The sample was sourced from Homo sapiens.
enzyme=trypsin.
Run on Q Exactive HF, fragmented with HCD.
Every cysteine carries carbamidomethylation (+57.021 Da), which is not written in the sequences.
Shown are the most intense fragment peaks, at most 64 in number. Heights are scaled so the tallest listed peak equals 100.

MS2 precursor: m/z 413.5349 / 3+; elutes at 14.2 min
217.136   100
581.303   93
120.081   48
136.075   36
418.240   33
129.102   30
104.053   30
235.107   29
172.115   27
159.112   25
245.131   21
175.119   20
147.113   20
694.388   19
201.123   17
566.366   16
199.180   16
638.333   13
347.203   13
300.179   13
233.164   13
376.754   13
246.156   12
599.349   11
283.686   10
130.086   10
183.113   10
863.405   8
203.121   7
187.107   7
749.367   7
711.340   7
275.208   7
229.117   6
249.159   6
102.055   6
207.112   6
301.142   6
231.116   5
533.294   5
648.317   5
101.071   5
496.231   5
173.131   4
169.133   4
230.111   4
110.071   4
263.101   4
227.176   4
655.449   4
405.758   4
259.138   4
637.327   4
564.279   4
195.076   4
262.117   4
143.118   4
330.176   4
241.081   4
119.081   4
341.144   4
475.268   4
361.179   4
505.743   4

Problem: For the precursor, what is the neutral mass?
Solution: 1237.583 Da. Working: subtract the proton mass 1.00728 from the m/z, then multiply by 3.

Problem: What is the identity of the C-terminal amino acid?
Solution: Lysine (K).

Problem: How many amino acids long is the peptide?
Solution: It has 10 residues.

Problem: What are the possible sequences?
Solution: LDFNTDEEKK (99%)

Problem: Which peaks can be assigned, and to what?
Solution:
y1	147.113
y2	275.208
y4	533.294
y5	648.317
y6	749.367
y7	863.405
y8(2+)	505.743
b2	229.117
y1-18	129.102
y1-17	130.086
a2	201.123
imm. E	102.055
imm. F	120.081

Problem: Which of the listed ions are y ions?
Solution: y1, y2, y4, y5, y6, y7 and y8.

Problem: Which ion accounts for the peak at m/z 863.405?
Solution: m/z 863.405 is y7: the last 7 residues (NTDEEKK), charge 1+.